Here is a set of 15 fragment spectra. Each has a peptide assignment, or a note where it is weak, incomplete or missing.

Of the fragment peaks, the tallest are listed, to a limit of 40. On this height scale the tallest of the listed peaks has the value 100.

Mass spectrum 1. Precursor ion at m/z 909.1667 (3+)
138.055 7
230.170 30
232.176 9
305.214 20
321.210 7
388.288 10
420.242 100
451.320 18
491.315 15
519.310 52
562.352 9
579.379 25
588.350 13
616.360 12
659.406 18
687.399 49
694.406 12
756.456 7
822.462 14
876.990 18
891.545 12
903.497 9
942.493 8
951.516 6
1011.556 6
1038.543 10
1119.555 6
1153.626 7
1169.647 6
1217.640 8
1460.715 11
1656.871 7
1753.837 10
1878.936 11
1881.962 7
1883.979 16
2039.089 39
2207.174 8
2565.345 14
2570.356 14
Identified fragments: 305.214 tag ion, 420.242 b1, 451.320 y1, 491.315 a2, 519.310 b2, 562.352 y2-NH3, 579.379 y2, 616.360 b3, 659.406 a4, 687.399 b4, 694.406 y3, 756.456 int PPK(tmtpro)E, 822.462 y5, 903.497 precursor-NH3^3, 1038.543 y7, 1153.626 y17^2, 2039.089 y14, 2207.174 y16
Match: (tmtpro)-DVPAPPK(tmtpro)ESSASEGADQK(tmtpro)
Conf.: near certain, 99%
PTMs: a TMTpro tag on the N-terminus, a TMTpro tag on K7 and a TMTpro tag on K18
Molecular formula: C99[13C]21H196N24[15N]6O40
Precursor error: +1.1 ppm
Neutral mass: 2724.478 Da

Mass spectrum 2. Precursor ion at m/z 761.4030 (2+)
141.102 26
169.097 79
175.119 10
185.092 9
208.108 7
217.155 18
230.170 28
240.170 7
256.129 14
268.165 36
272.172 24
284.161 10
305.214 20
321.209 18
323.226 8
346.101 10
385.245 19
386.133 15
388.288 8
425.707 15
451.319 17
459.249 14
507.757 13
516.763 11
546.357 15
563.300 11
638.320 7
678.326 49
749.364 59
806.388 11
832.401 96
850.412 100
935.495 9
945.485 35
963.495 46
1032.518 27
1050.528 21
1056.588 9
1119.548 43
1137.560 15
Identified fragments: 141.102 int PA-CO, 169.097 int PA, 185.092 int SP, 217.155 y2, 256.129 int SPA, 268.165 int PAV, 305.214 tag ion, 385.245 y4, 563.300 b2, 678.326 b3, 749.364 b4, 832.401 b5-H2O, 850.412 b5, 935.495 a6, 945.485 b6-H2O, 963.495 b6, 1032.518 b7-H2O, 1050.528 b7, 1119.548 b8-H2O, 1137.560 b8
Match: (tmtpro)-EEDATLSSPAVV
Conf.: near certain, 99%
PTMs: a TMTpro tag on the N-terminus
Molecular formula: C59[13C]7H109N13[15N]2O25
Precursor error: +1.3 ppm
Neutral mass: 1520.791 Da

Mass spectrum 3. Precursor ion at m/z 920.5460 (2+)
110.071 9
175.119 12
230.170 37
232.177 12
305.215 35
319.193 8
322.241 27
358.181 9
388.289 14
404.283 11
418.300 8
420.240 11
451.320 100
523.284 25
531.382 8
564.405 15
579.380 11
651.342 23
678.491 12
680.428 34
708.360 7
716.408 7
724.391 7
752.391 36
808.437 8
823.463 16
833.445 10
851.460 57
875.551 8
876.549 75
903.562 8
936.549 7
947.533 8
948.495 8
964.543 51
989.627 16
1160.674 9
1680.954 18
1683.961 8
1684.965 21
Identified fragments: 305.215 tag ion, 451.320 y1, 523.284 b1, 579.380 y2, 651.342 b2, 680.428 y3, 724.391 a3, 752.391 b3, 823.463 a4, 833.445 b4-H2O, 851.460 b4, 876.549 y5, 936.549 a5, 964.543 b5, 989.627 y6, 1160.674 b7
Match: (tmtpro)-W(diox)QTVLPVTQK(tmtpro)
Conf.: very likely, 90%
PTMs: a TMTpro tag on the N-terminus, dioxidation on W1 and a TMTpro tag on K10
Molecular formula: C72[13C]14H140N16[15N]4O23
Precursor error: +1.3 ppm
Neutral mass: 1839.077 Da

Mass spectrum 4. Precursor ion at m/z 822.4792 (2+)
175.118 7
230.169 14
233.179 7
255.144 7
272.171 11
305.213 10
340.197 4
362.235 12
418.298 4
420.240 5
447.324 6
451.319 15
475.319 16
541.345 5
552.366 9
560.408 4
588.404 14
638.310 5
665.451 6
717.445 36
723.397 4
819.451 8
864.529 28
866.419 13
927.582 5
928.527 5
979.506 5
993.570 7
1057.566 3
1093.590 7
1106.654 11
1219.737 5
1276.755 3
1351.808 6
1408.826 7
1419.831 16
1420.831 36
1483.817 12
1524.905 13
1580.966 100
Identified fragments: 305.213 tag ion, 420.240 b1, 451.319 y1, 552.366 y2, 638.310 b2, 665.451 y3, 723.397 a3, 866.419 b4, 979.506 b5
Match: (tmtpro)-DW(diox)IDILTK(tmtpro)
Conf.: toss-up, 40%
Close rivals: anything else - toss-up, 60%
Neutral mass: 1642.944 Da

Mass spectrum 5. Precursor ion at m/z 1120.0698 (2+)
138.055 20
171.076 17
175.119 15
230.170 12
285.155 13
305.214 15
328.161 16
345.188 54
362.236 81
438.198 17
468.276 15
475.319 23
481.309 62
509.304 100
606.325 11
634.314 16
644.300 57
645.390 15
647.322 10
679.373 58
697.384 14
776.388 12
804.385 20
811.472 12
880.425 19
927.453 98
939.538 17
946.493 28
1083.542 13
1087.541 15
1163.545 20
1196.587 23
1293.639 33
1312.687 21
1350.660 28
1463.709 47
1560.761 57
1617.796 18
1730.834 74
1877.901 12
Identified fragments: 171.076 int P(ox)G, 175.119 y1, 305.214 tag ion, 328.161 y3-NH3, 345.188 y3, 362.236 b1, 438.198 int P(ox)GPP(ox)G, 481.309 a2, 509.304 b2, 644.300 y6, 647.322 y13^2, 679.373 b4, 927.453 y9, 946.493 b7, 1083.542 y11, 1196.587 y12, 1293.639 y13, 1312.687 b11, 1350.660 y14, 1463.709 y15, 1560.761 y16, 1617.796 y17, 1730.834 y18, 1877.901 y19
Match: (tmtpro)-GFP(ox)GPP(ox)GPP(ox)GVP(ox)GLP(ox)GEP(ox)GR
Conf.: likely, 75%
Close rivals: anything else - long shot, 25%
Neutral mass: 2238.125 Da

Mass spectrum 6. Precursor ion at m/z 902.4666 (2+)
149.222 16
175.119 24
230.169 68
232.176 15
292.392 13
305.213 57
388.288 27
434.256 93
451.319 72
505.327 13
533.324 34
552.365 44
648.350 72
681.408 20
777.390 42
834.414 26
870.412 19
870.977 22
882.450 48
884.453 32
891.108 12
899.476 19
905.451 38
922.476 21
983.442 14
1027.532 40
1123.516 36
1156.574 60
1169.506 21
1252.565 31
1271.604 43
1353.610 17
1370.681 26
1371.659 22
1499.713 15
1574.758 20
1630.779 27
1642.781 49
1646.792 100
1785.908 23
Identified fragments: 305.213 tag ion, 434.256 b1, 451.319 y1, 505.327 a2, 533.324 b2, 552.365 y2, 648.350 b3, 681.408 y3, 777.390 b4, 834.414 b5, 882.450 y4-NH3, 899.476 y4, 905.451 b6, 1027.532 y6, 1123.516 b7, 1156.574 y7, 1252.565 b8, 1271.604 y8, 1353.610 b9, 1370.681 y9
Match: (tmtpro)-EVDEGAW(diox)ETK(tmtpro)
Conf.: very likely, 90%
PTMs: a TMTpro tag on the N-terminus, dioxidation on W7 and a TMTpro tag on K10
Molecular formula: C66[13C]14H124N14[15N]4O28
Precursor error: +0.2 ppm
Neutral mass: 1802.919 Da

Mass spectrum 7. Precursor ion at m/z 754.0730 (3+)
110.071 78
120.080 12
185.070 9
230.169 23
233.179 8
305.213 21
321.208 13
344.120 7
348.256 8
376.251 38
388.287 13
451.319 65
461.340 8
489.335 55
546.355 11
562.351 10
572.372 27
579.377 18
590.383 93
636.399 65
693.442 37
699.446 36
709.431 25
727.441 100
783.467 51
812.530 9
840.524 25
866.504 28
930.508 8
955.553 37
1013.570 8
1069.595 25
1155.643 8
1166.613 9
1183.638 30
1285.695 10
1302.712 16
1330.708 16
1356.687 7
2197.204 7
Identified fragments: 110.071 Imm-H, 120.080 Imm-F, 305.213 tag ion, 344.120 int N(deam)NN, 348.256 a1, 376.251 b1, 451.319 y1, 461.340 a2, 489.335 b2, 562.351 y2-NH3, 572.372 b3-H2O, 579.377 y2, 590.383 b3, 636.399 y3, 699.446 a4, 709.431 b4-H2O, 727.441 b4, 783.467 y4, 812.530 a5, 840.524 b5, 866.504 y5-CH4SO, 930.508 y5, 955.553 b6, 1013.570 y6-CH4SO, 1069.595 b7, 1155.643 a8, 1166.613 b8-NH3, 1183.638 b8, 1302.712 a9, 1330.708 b9, 1356.687 y9-CH4SO
Match: (tmtpro)-AITHLN(deam)NNFM(ox)FGQK(tmtpro)
Conf.: very likely, 95%
PTMs: a TMTpro tag on the N-terminus, deamidation on N6, oxidation on M10 and a TMTpro tag on K14
Molecular formula: C89[13C]14H160N22[15N]4O28S
Precursor error: +0.2 ppm
Neutral mass: 2259.197 Da

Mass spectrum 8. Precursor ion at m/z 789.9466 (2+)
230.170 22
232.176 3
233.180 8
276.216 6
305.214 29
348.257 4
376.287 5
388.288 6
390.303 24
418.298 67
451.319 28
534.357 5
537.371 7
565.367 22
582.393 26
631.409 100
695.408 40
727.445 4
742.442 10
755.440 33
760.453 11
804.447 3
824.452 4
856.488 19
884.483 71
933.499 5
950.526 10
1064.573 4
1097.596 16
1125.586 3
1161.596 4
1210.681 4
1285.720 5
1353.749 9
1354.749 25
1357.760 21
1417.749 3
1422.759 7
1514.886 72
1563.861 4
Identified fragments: 305.214 tag ion, 390.303 a1, 418.298 b1, 451.319 y1, 534.357 y2-CH4SO, 537.371 a2, 565.367 b2, 631.409 y3-CH4SO, 695.408 y3, 727.445 a3, 755.440 b3, 760.453 y4-CH4SO, 824.452 y4, 856.488 a4, 884.483 b4, 950.526 y5-CH4SO, 1064.573 b6-CH4SO, 1097.596 y6-CH4SO, 1161.596 y6
Match: (tmtpro)-LFW(kyn)EPM(ox)K(tmtpro)
Conf.: likely, 75%
Close rivals: (tmtpro)-LFW(kyn)EP(ox)MK(tmtpro) - long shot, 10%
The site of the modification is ambiguous.
Neutral mass: 1577.879 Da

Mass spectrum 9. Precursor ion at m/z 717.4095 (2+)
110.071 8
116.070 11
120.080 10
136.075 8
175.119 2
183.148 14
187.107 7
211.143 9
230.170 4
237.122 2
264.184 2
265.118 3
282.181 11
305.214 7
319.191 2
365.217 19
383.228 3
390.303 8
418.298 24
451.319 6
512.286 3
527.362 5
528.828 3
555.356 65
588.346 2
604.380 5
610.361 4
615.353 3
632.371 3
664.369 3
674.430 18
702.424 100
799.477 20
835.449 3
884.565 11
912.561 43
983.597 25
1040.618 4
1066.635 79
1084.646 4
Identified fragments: 110.071 Imm-H, 116.070 y1, 120.080 Imm-F, 136.075 Imm-Y, 183.148 int PL-CO, 187.107 y2, 211.143 int PL, 237.122 int TY-CO, 265.118 int TY, 282.181 int PLA, 305.214 tag ion, 383.228 int PLAT, 390.303 a1, 418.298 b1, 527.362 a2, 555.356 b2, 615.353 b8-H2O^2, 674.430 a3, 702.424 b3, 799.477 b4, 884.565 a5, 912.561 b5, 983.597 b6, 1066.635 b7-H2O, 1084.646 b7
Match: (tmtpro)-IHFPLATYAP
Conf.: near certain, 99%
PTMs: a TMTpro tag on the N-terminus
Molecular formula: C64[13C]7H105N13[15N]2O16
Precursor error: +0.4 ppm
Neutral mass: 1432.804 Da

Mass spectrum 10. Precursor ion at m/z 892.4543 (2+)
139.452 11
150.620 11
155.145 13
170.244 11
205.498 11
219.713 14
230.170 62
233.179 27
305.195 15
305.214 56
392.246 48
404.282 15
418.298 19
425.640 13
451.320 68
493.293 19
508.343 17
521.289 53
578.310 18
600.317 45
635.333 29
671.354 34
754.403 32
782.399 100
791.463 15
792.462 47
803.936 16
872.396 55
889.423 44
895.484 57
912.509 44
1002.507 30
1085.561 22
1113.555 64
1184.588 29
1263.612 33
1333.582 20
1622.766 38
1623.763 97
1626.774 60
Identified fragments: 305.214 tag ion, 392.246 b1, 451.320 y1, 493.293 a2, 521.289 b2, 578.310 b3, 600.317 y2, 635.333 b4, 671.354 y3, 754.403 a5, 782.399 b5, 872.396 y4-NH3, 889.423 y4, 895.484 b6, 1002.507 y5, 1085.561 a7, 1113.555 b7, 1184.588 b8, 1263.612 y8, 1333.582 b9
Match: [+304.2071]-SEGGFIW[+31.9898]AC[+45.9877]K[+304.2071]
Conf.: toss-up, 40%
Close rivals: anything else - toss-up, 60%
Neutral mass: 1782.894 Da

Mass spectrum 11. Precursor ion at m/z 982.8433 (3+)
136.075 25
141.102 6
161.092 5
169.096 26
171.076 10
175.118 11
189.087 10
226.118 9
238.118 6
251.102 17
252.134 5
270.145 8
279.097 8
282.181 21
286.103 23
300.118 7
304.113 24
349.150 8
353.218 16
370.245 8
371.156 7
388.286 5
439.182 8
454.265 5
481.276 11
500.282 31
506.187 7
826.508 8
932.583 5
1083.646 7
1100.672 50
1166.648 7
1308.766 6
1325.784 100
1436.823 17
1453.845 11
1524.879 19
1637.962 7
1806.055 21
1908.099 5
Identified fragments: 136.075 Imm-Y, 141.102 int PA-CO, 161.092 a2, 169.096 int PA, 171.076 b2-H2O, 175.118 y1, 189.087 b2, 226.118 int QP, 251.102 int DY-CO, 252.134 int ATP-H2O, 270.145 int ATP, 279.097 int DY, 282.181 int PAL, 286.103 b3-H2O, 304.113 b3, 349.150 int YGQ, 353.218 int PALA, 481.276 int PALAQ, 500.282 y4, 506.187 b5-H2O, 826.508 int PQPAK(tmtpro), 932.583 y5, 1083.646 y7-NH3, 1100.672 y7, 1308.766 y9-NH3, 1325.784 y9, 1436.823 y10-NH3, 1453.845 y10, 1524.879 y11, 1637.962 y12, 1806.055 y14
Match: TSDYGQSETATPALAQPQPAK(tmtpro)PVER
Conf.: very likely, 90%
PTMs: a TMTpro tag on K21
Molecular formula: C121[13C]7H205N33[15N]2O44
Precursor error: +0.9 ppm
Neutral mass: 2945.508 Da

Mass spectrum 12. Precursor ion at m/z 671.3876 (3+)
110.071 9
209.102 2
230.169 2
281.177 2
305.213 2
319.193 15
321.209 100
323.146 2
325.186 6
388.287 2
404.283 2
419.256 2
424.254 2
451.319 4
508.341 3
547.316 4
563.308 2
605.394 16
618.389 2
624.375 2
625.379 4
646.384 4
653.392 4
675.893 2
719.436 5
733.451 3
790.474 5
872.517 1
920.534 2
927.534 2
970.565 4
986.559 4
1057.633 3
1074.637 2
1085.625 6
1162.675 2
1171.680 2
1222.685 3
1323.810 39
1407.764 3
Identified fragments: 110.071 Imm-H, 305.213 tag ion, 323.146 int HAN, 419.256 b1, 451.319 y1, 508.341 y2, 547.316 b2, 605.394 y3, 618.389 a3, 646.384 b3, 719.436 y4, 790.474 y5, 872.517 b5, 927.534 y6, 986.559 b6, 1057.633 a7, 1085.625 b7, 1222.685 b8, 1407.764 b10
Match: (tmtpro)-NQVP(ox)INVHANPGK(tmtpro)
Conf.: likely, 70%
Close rivals: anything else - long shot, 30%
Neutral mass: 2011.141 Da

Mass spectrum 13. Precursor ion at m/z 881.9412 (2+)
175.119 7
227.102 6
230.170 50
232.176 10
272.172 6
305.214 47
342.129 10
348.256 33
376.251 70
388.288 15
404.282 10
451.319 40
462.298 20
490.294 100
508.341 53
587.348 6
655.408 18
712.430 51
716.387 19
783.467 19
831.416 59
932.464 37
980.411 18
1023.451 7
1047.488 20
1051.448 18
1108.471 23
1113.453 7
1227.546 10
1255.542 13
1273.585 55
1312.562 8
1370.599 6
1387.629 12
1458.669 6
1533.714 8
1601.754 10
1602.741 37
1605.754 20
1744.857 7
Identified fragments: 227.102 int PE, 305.214 tag ion, 342.129 int PED, 348.256 a1, 376.251 b1, 451.319 y1, 462.298 a2, 490.294 b2, 508.341 y2, 587.348 b3, 655.408 y3, 712.430 y4, 716.387 b4, 783.467 y5, 831.416 b5, 932.464 y6, 980.411 b6, 1023.451 a7, 1047.488 y7, 1051.448 b7, 1108.471 b8, 1227.546 a9, 1255.542 b9, 1273.585 y9, 1312.562 b10, 1370.599 y10-NH3, 1387.629 y10
Match: [+304.2071]-ANPEDC[+45.9877]AGFGK[+304.2071]
Conf.: very likely, 90%
Neutral mass: 1761.868 Da

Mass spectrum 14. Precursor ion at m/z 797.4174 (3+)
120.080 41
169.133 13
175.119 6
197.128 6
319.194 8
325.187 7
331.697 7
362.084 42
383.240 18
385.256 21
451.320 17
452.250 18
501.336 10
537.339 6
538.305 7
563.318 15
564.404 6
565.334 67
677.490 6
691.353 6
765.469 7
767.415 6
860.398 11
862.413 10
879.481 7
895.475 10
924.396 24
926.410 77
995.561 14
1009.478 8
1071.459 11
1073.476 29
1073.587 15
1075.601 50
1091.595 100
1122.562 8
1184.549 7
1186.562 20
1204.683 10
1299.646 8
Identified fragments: 120.080 Imm-F, 169.133 int PV-CO, 175.119 y1, 197.128 int PV, 325.187 int PVQ, 362.084 int PC[+45.9877]D, 385.256 y3, 452.250 b1, 501.336 b2-CH4SO, 537.339 a2, 538.305 y4, 565.334 b2, 767.415 y6, 862.413 b5-CH4SO, 895.475 y7, 926.410 b5, 1009.478 b6-CH4SO, 1073.476 b6, 1073.587 y9-H2O, 1091.595 y9, 1122.562 b7-CH4SO, 1186.562 b7, 1204.683 y10, 1299.646 b8
Match: [+304.2071]-M[+15.9949]IPC[+45.9877]DFLIPVQTQH[+15.9949]PIR
Conf.: toss-up, 40%
Close rivals: anything else - toss-up, 60%
Neutral mass: 2389.230 Da

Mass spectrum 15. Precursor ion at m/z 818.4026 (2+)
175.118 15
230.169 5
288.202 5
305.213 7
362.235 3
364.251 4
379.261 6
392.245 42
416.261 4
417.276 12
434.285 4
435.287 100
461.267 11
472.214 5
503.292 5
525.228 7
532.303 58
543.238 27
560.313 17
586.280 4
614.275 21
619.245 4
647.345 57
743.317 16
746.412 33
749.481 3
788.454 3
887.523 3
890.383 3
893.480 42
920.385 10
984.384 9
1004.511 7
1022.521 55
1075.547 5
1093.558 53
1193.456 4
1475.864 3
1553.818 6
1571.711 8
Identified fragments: 175.118 y1, 288.202 y2, 305.213 tag ion, 364.251 a1, 392.245 b1, 416.261 y3, 503.292 y4, 525.228 b2-H2O, 543.238 b2, 560.313 y5, 586.280 a3, 614.275 b3, 647.345 y6, 743.317 b4, 746.412 y7, 890.383 b5, 893.480 y8, 1004.511 y9-H2O, 1022.521 y9, 1075.547 y10-H2O, 1093.558 y10
Match: [+304.2071]-SC[+47.9847]AEFVSGSQLR
Conf.: toss-up, 40%
Close rivals: anything else - toss-up, 60%
Neutral mass: 1634.791 Da

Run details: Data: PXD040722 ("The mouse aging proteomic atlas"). Source species: Mus musculus. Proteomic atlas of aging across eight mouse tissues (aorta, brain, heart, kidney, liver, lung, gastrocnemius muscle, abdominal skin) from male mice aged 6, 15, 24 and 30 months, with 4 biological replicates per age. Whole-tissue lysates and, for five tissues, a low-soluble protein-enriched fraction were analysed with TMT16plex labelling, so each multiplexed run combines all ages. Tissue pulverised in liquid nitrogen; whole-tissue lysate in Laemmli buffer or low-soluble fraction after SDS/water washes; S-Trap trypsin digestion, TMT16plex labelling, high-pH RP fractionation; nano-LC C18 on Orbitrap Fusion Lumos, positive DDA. Proteins were cut into peptides with trypsin. Analysis was carried out on Orbitrap Fusion Lumos.